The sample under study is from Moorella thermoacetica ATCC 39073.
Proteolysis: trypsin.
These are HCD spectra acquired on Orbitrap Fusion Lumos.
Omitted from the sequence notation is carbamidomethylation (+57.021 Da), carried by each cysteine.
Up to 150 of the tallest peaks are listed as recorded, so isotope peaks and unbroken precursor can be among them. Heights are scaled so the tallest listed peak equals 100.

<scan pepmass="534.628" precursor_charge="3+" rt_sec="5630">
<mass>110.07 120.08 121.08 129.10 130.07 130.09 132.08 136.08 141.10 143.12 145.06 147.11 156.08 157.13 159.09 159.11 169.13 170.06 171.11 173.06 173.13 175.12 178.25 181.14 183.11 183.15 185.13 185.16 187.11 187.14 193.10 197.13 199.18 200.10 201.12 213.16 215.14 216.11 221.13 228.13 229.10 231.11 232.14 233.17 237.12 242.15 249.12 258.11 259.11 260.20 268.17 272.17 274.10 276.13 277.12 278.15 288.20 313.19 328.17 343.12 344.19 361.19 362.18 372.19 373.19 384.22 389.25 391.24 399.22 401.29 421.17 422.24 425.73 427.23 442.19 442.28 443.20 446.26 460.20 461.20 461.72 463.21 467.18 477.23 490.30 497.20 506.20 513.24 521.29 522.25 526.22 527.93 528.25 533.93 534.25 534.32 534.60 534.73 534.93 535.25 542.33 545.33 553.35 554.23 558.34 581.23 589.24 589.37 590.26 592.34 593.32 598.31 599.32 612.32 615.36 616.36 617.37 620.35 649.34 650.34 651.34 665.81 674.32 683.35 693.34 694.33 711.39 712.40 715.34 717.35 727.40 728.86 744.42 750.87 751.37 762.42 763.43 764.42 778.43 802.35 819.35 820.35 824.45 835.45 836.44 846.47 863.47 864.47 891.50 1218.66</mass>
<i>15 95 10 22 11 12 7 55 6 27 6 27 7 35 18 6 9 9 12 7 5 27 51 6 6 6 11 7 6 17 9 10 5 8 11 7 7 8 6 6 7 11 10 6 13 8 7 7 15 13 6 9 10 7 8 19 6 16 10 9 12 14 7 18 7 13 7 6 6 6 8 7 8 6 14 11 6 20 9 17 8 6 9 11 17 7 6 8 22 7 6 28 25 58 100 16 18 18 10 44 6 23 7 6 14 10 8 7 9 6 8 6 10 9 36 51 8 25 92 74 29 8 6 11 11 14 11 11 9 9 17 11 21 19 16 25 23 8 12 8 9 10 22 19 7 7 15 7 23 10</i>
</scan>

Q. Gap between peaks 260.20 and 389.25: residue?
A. The interval measures 129.05 and matches glutamate (E), residue mass 129.04.

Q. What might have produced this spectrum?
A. AIQAPMVFQAVGELK
Conf.: 99%

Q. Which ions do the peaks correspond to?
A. 120.08 = imm F; 616.36 = y6; 157.13 = a2; 147.11 = y1; 891.50 = y8; 545.33 = y5; 129.10 = y1-H2O; 744.42 = y7; 446.26 = y4; 727.40 = y7-NH3; 313.19 = b3; 260.20 = y2; 384.22 = b4; 130.09 = y1-NH3; 185.13 = b2; 711.39 = b7; 1218.66 = y11; 121.08 = imm F isotope; 328.17 = internal PMV; 612.32 = b6; 389.25 = y3; 228.13 = internal AVG

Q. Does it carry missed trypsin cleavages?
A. No site was missed.

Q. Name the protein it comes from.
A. Protein-arginine kinase (mcsB, Q2RM40), residues 57 to 71; it is shared, with other genes numbering 1.

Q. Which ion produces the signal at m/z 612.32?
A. What appears at m/z 612.32 is b6, namely the first 6 residues (AIQAPM), charge 1+.

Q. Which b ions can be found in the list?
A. b2, b3, b4, b6 and b7.